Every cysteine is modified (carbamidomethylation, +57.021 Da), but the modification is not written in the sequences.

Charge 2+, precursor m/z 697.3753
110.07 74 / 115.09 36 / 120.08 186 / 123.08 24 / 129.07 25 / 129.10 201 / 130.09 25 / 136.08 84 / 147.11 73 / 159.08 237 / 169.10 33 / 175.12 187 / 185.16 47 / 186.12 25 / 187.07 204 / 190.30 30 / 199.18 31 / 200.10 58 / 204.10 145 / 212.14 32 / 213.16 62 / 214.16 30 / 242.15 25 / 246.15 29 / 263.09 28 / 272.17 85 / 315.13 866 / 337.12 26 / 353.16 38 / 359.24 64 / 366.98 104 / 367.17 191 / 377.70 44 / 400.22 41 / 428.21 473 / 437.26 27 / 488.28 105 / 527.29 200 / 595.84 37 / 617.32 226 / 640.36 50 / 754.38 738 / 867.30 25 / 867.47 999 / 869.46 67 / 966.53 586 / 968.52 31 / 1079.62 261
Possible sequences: {"DAQLVIHEELAR": "99%"}
Molecular formula: C60H100N18O20
Calculated mass: 1392.7361 Da
Error: -0.1 ppm
Bonds covered: 10 of 11
Species: Brachypodium distachyon
Neutral mass: 1392.736 Da
Residues the ladder does not order: D1-A2
Fragment ions: 110.07 is immonium H | 159.08 is a2 | 175.12 is y1 | 185.16 is internal LV-CO | 187.07 is b2 | 200.10 is internal AQ | 213.16 is internal LV | 214.16 is internal QL-CO | 242.15 is internal QL | 246.15 is y2 | 315.13 is b3 | 359.24 is y3 | 377.70 is y6²⁺ | 400.22 is a4 | 428.21 is b4 | 488.28 is y4 | 527.29 is b5 | 617.32 is y5 | 754.38 is y6 | 867.47 is y7 | 966.53 is y8 | 1079.62 is y9

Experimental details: Sample species: Brachypodium distachyon. Experimental condition: material: leaf; health: healthy; extract: co-immunoprecipitation eluate, in-gel trypsin digest. Cleaved with trypsin. Spectra were acquired on Q Exactive HF. Where isotope peaks gave a fragment's charge, it was converted to its singly charged m/z.